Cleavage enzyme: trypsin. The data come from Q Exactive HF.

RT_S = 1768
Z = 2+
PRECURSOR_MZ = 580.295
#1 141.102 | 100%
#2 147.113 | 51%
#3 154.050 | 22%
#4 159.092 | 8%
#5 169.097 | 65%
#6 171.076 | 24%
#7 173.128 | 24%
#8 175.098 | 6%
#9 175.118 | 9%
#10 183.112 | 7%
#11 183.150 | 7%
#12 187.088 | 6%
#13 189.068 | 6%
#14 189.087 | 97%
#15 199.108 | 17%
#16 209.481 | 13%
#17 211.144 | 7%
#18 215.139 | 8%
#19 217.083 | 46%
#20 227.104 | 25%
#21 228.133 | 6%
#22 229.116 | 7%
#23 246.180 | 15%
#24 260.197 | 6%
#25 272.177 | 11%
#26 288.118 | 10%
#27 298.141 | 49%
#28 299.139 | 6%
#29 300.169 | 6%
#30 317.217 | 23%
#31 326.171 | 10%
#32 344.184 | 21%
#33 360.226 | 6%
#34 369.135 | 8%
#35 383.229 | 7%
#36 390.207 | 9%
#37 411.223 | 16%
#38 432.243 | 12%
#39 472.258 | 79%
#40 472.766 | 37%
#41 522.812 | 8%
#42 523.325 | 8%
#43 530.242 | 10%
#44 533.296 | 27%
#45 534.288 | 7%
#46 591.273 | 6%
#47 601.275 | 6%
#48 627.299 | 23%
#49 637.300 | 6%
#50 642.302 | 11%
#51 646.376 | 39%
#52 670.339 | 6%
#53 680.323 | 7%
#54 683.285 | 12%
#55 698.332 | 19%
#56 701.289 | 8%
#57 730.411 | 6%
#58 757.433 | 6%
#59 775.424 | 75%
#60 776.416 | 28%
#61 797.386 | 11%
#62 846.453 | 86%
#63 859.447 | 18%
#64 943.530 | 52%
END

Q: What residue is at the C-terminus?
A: Lysine [K].

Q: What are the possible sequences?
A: SEPAELTDAVK (0.99)

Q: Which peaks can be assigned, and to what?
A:
141.10 → int. PA-CO
147.11 → y1
169.10 → int. PA
189.09 → a2
199.11 → int. EP-CO
215.14 → int. LT
217.08 → b2
227.10 → int. EP
246.18 → y2
288.12 → int. TDA
298.14 → int. EPA
317.22 → y3
326.17 → int. ELT-H2O
344.18 → int. ELT
411.22 → int. PAEL
432.24 → y4
472.26 → y9^2+
533.30 → y5
627.30 → b6
646.38 → y6
775.42 → y7
846.45 → y8

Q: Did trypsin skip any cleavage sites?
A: Count: 0.

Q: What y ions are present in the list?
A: y1, y2, y3, y4, y5, y6, y7, y8 and y9.

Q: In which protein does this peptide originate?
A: Prostate-specific antigen (KLK3, P07288), residues 127 to 137.